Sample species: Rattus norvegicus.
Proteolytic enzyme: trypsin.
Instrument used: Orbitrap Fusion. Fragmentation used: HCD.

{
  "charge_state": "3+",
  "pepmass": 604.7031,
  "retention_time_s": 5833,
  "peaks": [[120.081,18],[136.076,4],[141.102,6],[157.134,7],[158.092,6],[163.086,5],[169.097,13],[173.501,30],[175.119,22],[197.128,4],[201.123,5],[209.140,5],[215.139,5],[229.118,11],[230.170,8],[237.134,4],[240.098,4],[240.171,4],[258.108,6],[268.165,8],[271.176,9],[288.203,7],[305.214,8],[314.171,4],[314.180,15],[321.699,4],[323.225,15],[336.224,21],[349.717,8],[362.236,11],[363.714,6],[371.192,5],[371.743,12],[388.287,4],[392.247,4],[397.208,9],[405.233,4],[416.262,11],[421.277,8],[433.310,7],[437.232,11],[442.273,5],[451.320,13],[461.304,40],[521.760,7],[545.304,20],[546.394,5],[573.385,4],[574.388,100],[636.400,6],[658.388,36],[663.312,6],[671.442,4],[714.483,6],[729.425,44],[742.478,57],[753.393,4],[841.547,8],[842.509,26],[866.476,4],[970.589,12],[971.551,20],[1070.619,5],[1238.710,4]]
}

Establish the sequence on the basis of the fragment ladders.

Given a precursor m/z of 604.7031 and a charge of 3+, the neutral mass equals 1811.087 Da.

y series read C-terminus first; origin at water plus a proton (19.018):
y1 175.119: +156.101 = R
y2 288.203: +113.084 = L/I
y3 416.262: +128.059 = Q
y4 545.304: +129.042 = E
y5 658.388: +113.084 = L/I
y6 729.425: +71.037 = A
y7 842.509: +113.084 = L/I
y8 971.551: +129.042 = E
y9 1070.619: +99.068 = V
y11 1238.710: +168.091 = a mass that would fit A + P
Going from the last y ion to the whole peptide (MH+): 573.38 = a mass that would fit L/I + R, after taking off the terminal +304.21

b-ion ladder, read starting at the N-terminus, from a single proton (1.007):
b1 362.236: +361.229 = G with the terminal +304.21
b2 461.304: +99.068 = V
b3 574.388: +113.084 = L/I
b4 671.442: +97.054 = P
b5 742.478: +71.036 = A
b6 841.547: +99.069 = V
b7 970.589: +129.042 = E

So the match is (tmtpro)-GVLPAVELAIEQIR, and its mass works out to 1811.084 Da. Telling L from I takes more than these masses.

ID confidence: almost certain
Assignments: {"574.388": "b3", "742.478": "b5", "729.425": "y6", "461.304": "b2", "658.388": "y5", "842.509": "y7", "175.119": "y1", "545.304": "y4", "971.551": "y8", "169.097": "internal-PA", "970.589": "b7", "229.118": "internal-VE", "416.262": "y3", "362.236": "b1", "397.208": "internal-PAVE", "271.176": "y2-NH3", "268.165": "internal-PAV", "305.214": "whole tag", "841.547": "b6", "288.203": "y2", "433.310": "a2", "714.483": "a5", "141.102": "internal-PA-CO", "258.108": "internal-EQ", "158.092": "y1-NH3", "201.123": "internal-VE-CO", "546.394": "a3", "1070.619": "y9", "371.192": "internal-IEQ", "240.098": "internal-EQ-H2O", "1238.710": "y11", "671.442": "b4", "314.171": "internal-ELA"}